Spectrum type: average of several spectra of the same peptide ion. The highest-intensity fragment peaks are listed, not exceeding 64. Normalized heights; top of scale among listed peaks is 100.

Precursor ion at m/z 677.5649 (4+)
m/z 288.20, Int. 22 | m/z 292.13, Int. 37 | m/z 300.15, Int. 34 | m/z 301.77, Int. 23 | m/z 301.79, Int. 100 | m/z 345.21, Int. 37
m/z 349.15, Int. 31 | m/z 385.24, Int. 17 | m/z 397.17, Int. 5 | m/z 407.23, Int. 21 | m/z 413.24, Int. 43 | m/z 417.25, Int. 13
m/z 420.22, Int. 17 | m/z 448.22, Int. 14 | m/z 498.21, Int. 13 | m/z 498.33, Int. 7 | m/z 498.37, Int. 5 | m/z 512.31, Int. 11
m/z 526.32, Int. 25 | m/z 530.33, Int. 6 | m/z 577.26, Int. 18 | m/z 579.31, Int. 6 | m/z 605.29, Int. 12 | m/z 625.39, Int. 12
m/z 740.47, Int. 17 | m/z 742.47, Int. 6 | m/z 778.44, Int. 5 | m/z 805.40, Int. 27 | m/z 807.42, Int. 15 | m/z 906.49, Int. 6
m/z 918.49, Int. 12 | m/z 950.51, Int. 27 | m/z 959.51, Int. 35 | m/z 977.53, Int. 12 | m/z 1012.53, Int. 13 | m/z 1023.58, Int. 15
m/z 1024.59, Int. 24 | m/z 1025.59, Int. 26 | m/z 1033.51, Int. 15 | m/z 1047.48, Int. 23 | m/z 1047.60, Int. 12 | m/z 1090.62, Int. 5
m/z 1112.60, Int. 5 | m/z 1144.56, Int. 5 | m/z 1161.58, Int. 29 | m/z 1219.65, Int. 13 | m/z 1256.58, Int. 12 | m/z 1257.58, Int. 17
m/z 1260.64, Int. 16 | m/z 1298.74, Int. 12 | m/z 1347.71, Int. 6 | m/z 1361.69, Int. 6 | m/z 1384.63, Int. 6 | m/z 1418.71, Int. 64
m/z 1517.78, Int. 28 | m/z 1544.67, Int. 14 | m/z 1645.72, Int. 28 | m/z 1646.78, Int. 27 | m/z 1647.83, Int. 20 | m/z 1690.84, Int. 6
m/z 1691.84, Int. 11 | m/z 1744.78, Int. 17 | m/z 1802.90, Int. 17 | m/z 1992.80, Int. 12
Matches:
#1 T[Phospho]PVRY[Phospho]QGVEVGTVQDISLSDDLR (confidence 0.80)
#2 T[Phospho]PVRYQGVEVGT[Phospho]VQDISLSDDLR (confidence 0.15)
Positional isomers that this scan does not fully resolve.
From protein: Lipophilic envelope-spanning tunnel protein B (letB, P76272); Protein positions: 64-86
Ion assignments (top candidate):
mz,ion
288.20,y2
605.29,y5
805.40,y7
918.49,y8
1033.51,y9
1144.56,y10-NH3
1161.58,y10
1260.64,y11
1361.69,y12
1418.71,y13
1517.78,y14
1802.90,y17

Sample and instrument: This sample is of Escherichia coli origin. Fragmentation technique: HCD.